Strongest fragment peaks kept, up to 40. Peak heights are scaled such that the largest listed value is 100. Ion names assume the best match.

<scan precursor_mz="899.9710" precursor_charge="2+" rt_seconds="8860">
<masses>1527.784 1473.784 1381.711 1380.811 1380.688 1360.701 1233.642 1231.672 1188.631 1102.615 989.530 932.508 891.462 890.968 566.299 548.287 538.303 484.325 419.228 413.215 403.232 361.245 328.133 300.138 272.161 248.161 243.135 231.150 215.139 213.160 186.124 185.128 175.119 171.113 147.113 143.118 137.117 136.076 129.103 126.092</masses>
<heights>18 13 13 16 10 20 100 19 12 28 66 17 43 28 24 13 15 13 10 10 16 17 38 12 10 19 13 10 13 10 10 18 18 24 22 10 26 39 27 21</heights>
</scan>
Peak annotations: 147.113 -> y1, 248.161 -> y2, 361.245 -> y3, 1233.642 -> y11, 1527.784 -> y13, 171.113 -> b1, 272.161 -> b2, 419.228 -> b3, 566.299 -> b4, 129.103 -> y1-H2O, 989.530 -> y9-H2O, 548.287 -> b4-H2O, 143.118 -> a1, 538.303 -> a4, 890.968 -> precursor-H2O^2, 891.462 -> precursor-NH3^2, 213.160 -> internal VL, 215.139 -> internal LT, 243.135 -> internal EI
Assignment: (ac)-KTFFPEEISSMVLTK
Conf.: 85%
Modified residues: acetylation on the N-terminus; Calculated monoisotopic mass: 1797.9223 Da; Cleavages seen: 7 of 14; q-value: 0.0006; Source protein: Heat shock 70 kDa protein cognate 4 (Hsc70-4, P11147); Order not fixed by the main ion series: P5-V12

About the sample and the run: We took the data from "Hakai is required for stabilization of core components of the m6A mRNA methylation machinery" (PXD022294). The analysed material came from Drosophila melanogaster. Conditions of this sample: strain: S2R+; material: cells; silac mix: Hakai knockdown (heavy) vs lacZ control knockdown (light), forward. For digestion, trypsin was used. Spectra were acquired by HCD fragmentation; the instrument was Q Exactive Plus.